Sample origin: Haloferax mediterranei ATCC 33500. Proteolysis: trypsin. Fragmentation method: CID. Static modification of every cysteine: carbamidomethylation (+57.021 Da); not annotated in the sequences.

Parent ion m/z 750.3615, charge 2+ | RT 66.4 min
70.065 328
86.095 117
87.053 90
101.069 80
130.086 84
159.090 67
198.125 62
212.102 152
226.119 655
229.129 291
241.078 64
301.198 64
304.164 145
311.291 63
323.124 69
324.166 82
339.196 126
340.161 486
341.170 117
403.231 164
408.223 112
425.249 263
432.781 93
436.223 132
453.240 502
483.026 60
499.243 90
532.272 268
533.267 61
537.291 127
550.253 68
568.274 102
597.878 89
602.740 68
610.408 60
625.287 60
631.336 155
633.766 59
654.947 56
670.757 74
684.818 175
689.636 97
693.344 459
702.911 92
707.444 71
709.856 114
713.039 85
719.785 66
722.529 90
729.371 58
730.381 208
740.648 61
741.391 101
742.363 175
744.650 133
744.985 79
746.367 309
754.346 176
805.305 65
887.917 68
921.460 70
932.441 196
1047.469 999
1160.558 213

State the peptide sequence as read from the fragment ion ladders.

For precursor m/z 750.3615 and charge 2+: neutral mass 1498.708 Da.

Starting from water plus a proton (19.018), the y series reads from the C-terminus:
y2 304.164: +285.146 = maybe E + R, or V + W; order not shown
y3 403.231: +99.067 = V
y4 532.272: +129.041 = E
y5 631.336: +99.064 = V
y6 746.367: +115.031 = D
y7 932.441: +186.074 = W
y8 1047.469: +115.028 = D
y9 1160.558: +113.089 = L/I
Mass difference, last y ion to MH+: 339.16 = residues not identified by this step

Beginning at a proton (1.007), read the b ions from the N-terminus:
b 212.102: +211.095 = maybe N + P; order not shown
b 340.161: +128.059 = Q
b 453.240: +113.079 = L/I
b 568.274: +115.034 = D
b 754.346: +186.072 = W

Result: <gap 211.095>QLDWDVEV<gap 285.146>, incomplete where a mass is shown. Each L may be isoleucine.

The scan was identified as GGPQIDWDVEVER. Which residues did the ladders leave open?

211.095: GGP, 211.096 by calculation
285.146: ER, 285.144 by calculation
Its calculated mass is 1498.705 Da, and the precursor gives 1498.708.

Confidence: very strong, 99%
Annotated peaks: y8 (1047.469), PQ internal (226.119), b5 (453.240), b4 (340.161), y11(2+) (693.344), immonium P (70.065), y6 (746.367), y4 (532.272), a5 (425.249), y9 (1160.558), y7 (932.441), b7 (754.346), y11-17(2+) (684.818), y3 (403.231), y5 (631.336), b3 (212.102), y2 (304.164), b5-17 (436.223), immonium L/I (86.095), b6 (568.274), immonium Q (101.069), b6-18 (550.253), immonium W (159.090), PQ-28 internal (198.125)